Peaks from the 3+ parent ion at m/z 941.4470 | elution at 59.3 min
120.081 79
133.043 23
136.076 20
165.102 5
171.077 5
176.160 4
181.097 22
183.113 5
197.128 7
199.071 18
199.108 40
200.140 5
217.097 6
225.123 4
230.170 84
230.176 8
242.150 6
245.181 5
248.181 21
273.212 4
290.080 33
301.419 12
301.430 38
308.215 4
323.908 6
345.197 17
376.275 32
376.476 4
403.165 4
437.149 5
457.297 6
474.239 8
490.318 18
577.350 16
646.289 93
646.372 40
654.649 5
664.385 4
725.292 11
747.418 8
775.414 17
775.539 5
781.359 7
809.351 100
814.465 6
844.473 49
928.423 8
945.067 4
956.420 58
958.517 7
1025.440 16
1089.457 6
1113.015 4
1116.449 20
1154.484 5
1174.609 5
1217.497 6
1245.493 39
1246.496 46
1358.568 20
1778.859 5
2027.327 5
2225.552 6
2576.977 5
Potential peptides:
  [TMT6plex]-DEGDYFC[Carbamidomethyl]ELQVSGANPM[Oxidation]SSNK[TMT6plex] 0.90
Explained intensity: 72%; Observed mass: 2821.319 Da
Assignments: y1 +K[TMT6plex] 376.275, y2 +N 490.318, y3 +S 577.350, y4 +S 664.385, b1 +[TMT6plex]-D 345.197, b2 +E 474.239, b4 +GD 646.289, b5 +Y 809.351, b6 +F 956.420, b7 +C[Carbamidomethyl] 1116.449, b8 +E 1245.493, b9 +L 1358.568, y4-H2O 646.372, y5-CH4SO 747.418, y6-CH4SO 844.473, y7-CH4SO 958.517, a5 781.359, a6 928.423, a8 1217.497, int(LQ) 242.150, int(C[Carbamidomethyl]E) 290.080, int(C[Carbamidomethyl]EL) 403.165, int(FC[Carbamidomethyl]E) 437.149, immonium F 120.081, immonium C(cam) 133.043, immonium Y 136.076, tag ion 230.170, b8 M+1 1246.496

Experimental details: The sample analysed here came from Mus musculus. The sample: run type: fraction series; material: hippocampus; time: 12 months of age; extract: RIPA-insoluble fraction (8 M urea, 2% SDS); tmt mix: wild type and N40K transgenic; fraction: 30. The sample was digested using trypsin. These are HCD spectra acquired on Q Exactive HF.